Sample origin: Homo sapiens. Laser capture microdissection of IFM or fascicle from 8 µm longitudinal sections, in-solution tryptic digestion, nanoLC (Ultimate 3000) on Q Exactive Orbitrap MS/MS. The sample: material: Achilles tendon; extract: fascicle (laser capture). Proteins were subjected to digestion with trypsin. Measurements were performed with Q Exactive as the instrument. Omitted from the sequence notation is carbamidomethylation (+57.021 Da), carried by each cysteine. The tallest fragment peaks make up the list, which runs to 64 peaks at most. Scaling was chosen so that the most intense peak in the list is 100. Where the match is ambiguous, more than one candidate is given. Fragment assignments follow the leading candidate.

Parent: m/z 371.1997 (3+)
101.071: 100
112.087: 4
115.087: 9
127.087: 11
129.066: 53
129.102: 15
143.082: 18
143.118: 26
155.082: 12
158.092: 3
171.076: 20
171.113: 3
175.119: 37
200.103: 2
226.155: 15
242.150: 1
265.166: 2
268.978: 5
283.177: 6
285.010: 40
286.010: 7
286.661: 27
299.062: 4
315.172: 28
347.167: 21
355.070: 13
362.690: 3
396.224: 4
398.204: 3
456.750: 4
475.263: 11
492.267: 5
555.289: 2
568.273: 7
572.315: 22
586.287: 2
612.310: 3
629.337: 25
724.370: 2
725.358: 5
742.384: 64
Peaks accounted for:
175.119 → y1+ +R
347.167 → y3+ +GD
475.263 → y4+ +K
572.315 → y5+ +P
286.661 → y5++
629.337 → y6+ +G
315.172 → y6++
742.384 → y7+ +P[Oxidation]
456.750 → y9++ +GL
492.267 → y10++ +A
129.066 → b2+ +GA
200.103 → b3+ +A
158.092 → y1-NH3+
555.289 → y5-NH3+
612.310 → y6-NH3+
724.370 → y7-H2O+
725.358 → y7-NH3+
362.690 → y7-H2O++
101.071 → a2+
115.087 → int(AA-CO)
127.087 → int(GP-CO)
143.082 → int(AA)
143.118 → int(GL-CO)
155.082 → int(GP)
171.076 → int(P[Oxidation]G)
171.113 → int(GL)
226.155 → int(PK)
242.150 → int(AGL)
283.177 → int(GPK)
396.224 → int(P[Oxidation]GPK)
398.204 → int(PKGD)
568.273 → int(P[Oxidation]GPKGD)
112.087 → immonium R-NH3
Proposed peptide: GAAGLP[Oxidation]GPKGDR
Chance of being right: 45%
Alternatives: GAAGIP[Oxidation]GPKGDR, probability 45%
These differ only by I and L, which have the same mass.